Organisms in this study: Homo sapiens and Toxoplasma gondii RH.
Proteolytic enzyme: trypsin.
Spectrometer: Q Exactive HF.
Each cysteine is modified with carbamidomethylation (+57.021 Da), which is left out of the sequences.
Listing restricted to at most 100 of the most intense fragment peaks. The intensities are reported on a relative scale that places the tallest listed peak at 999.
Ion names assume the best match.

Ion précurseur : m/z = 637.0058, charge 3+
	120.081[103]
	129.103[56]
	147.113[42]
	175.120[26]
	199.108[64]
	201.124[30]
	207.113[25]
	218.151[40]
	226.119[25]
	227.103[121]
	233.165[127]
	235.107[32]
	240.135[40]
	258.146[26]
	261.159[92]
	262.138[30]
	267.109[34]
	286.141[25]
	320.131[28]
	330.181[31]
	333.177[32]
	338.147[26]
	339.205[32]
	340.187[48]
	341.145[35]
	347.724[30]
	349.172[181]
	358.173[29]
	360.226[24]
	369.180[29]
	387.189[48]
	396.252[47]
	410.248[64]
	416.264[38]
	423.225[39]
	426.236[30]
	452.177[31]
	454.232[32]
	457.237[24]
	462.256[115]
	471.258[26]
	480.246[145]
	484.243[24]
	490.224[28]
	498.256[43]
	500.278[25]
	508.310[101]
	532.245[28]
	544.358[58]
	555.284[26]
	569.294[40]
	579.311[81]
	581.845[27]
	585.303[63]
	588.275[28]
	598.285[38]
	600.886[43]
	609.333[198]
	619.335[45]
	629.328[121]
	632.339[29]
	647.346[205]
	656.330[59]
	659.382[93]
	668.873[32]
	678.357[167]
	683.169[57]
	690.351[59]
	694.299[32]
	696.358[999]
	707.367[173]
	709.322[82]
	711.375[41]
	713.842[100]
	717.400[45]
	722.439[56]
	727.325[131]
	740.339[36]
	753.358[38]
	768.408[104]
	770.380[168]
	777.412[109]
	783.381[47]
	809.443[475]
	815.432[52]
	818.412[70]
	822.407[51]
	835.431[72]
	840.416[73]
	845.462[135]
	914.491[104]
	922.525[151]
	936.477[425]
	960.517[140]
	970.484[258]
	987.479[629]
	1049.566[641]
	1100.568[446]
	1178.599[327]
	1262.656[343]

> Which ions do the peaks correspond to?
[(147.11, "y1 +K"), (262.14, "y2 +D"), (349.17, "y3 +S"), (462.26, "y4 +I"), (696.36, "y6 +SF"), (809.44, "y7 +I"), (922.53, "y8 +L"), (1262.66, "y12"), (261.16, "b2 +FI"), (647.35, "b5 +EKE"), (815.43, "b7 +PA"), (987.48, "b9 +GD"), (1100.57, "b10 +L"), (129.10, "y1-18"), (629.33, "b5-18"), (233.17, "a2"), (199.11, "internal-EP-28"), (201.12, "internal-IS"), (207.11, "internal-SF-28"), (226.12, "internal-PAG"), (227.10, "internal-EP"), (235.11, "internal-SF"), (240.14, "internal-EK-18"), (258.15, "internal-EK"), (286.14, "internal-GDL"), (341.15, "internal-PAGD"), (369.18, "internal-EKE-18"), (387.19, "internal-EKE"), (426.24, "internal-KEPA"), (454.23, "internal-PAGDL"), (484.24, "internal-EKEP"), (120.08, "Imm-F")]

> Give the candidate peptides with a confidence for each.
FIEKEPAGDLISFISDK
ID confidence: very strong

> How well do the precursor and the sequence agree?
Calculation gives m/z 637.0033, hence an error of +3.9 ppm.

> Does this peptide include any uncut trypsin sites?
After K4; 1 in total.